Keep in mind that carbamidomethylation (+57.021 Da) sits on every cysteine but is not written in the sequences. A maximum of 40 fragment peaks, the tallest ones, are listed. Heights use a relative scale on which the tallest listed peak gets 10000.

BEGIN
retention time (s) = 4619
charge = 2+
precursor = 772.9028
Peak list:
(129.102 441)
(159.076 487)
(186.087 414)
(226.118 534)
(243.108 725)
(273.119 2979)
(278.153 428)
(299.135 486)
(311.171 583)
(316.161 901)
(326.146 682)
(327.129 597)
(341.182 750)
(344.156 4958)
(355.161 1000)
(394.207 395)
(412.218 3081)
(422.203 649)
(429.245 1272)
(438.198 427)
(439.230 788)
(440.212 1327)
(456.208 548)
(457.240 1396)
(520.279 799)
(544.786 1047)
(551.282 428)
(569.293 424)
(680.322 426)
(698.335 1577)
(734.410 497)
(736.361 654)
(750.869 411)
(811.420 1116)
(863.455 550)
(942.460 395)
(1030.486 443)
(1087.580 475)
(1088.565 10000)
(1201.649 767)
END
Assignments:
| m/z | ion |
|---|---|
| 278.153 | y2 |
| 520.279 | y4 |
| 734.410 | y6 |
| 863.455 | y7 |
| 1088.565 | y9 |
| 544.786 | y9²⁺ |
| 1201.649 | y10 |
| 159.076 | b2 |
| 273.119 | b3 |
| 344.156 | b4 |
| 457.240 | b5 |
| 129.102 | y1-H2O |
| 326.146 | b4-H2O |
| 327.129 | b4-NH3 |
| 439.230 | b5-H2O |
| 440.212 | b5-NH3 |
| 316.161 | a4 |
| 429.245 | a5 |
| 186.087 | int(NA) |
| 226.118 | int(PQ) |
| 243.108 | int(GNA) |
| 355.161 | int(PQE) |
| 456.208 | int(PQET) |
| 569.293 | int(PQETI) |
| 698.335 | int(PQETIE) |
Proposed sequence: TGNALPQETIEIMK, 99%
Modifications: none
Intensity explained: 77%
Backbone bonds with an ion: 8 of 13
Protein: Mitochondrial nad-homo-isocitrate dehydrogenase (A0A0F7SF13)
Position in protein: 56-69
Species: Phaffia rhodozyma
Neutral mass: 1543.791 Da
Order taken from the database: T1-G2, P6-Q7, T9-I10, E11-I12, M13-K14

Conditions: The sample was prepared from Phaffia rhodozyma. The sample: strain: CBS 6938; genotype: wild type; material: cells; time: 12 h culture; extract: K-ε-GG ubiquitin remnant peptide enrichment. The protease here was trypsin. The peptide ions were fragmented by HCD; the mass spectrometer was Q Exactive HF-X.